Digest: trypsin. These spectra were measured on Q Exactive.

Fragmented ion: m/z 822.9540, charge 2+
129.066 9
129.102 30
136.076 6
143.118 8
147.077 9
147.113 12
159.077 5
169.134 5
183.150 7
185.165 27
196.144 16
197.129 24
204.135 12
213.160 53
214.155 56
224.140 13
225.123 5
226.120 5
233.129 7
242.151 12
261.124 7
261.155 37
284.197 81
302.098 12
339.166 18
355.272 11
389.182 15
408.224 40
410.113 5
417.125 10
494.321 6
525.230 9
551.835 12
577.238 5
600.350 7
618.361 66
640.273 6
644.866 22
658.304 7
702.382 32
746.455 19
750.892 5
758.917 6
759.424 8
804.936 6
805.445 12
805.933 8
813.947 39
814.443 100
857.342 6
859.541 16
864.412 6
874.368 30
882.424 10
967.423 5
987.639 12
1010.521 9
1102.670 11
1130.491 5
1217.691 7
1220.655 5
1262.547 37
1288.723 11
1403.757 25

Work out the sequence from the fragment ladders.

A neutral mass of 1643.893 Da follows from the precursor at m/z 822.9540 with charge 2+.

y ladder, read from the C-terminal end, beginning with water plus a proton (19.018):
y1 147.113: +128.095 = K
y2 204.135: +57.022 = G
y3 261.155: +57.020 = G
y4 408.224: +147.069 = F
y6 618.361: +210.137 = a gap that may be L/I + P (this step gives no order)
y7 746.455: +128.094 = K
y8 859.541: +113.086 = L/I
y9 987.639: +128.098 = K
y10 1102.670: +115.031 = D
y11 1217.691: +115.021 = D
y12 1288.723: +71.032 = A
y13 1403.757: +115.034 = possibly D
Delta mass, final y ion to intact peptide (MH+): 241.14 = a gap that may be L/I + Q (this step gives no order)

Together the steps give (241.14 Da)(115.034 Da)ADDKLK(210.137 Da)FGGK, with each open stretch written as its mass. Each L may be isoleucine.

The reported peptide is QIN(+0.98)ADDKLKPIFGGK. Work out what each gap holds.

QI accounts for the 241.14 gap (calc. 241.143).
N(+0.98) accounts for the 115.034 gap (calc. 115.027).
PI accounts for the 210.137 gap (calc. 210.137).
Peptide mass: 1643.888 Da (calculated).

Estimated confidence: 0.99
Explained peaks:
129.102 y1-H2O
147.113 y1
204.135 y2
214.155 a2
224.140 b2-H2O
225.123 b2-NH3
242.151 b2
261.155 y3
302.098 int N(+0.98)AD
339.166 b3-H2O
408.224 y4
417.125 int N(+0.98)ADD
494.321 y9++
525.230 b5-H2O
551.835 y10++
600.350 y11-H2O++
618.361 y6
644.866 y12++
702.382 y13++
746.455 y7
758.917 y14++
759.424 y14++ M+1
813.947 p-H2O++
814.443 p-NH3++
859.541 y8
882.424 b8-NH3
987.639 y9
1010.521 b9-NH3
1102.670 y10
1217.691 y11
1220.655 b11-NH3
1288.723 y12
1403.757 y13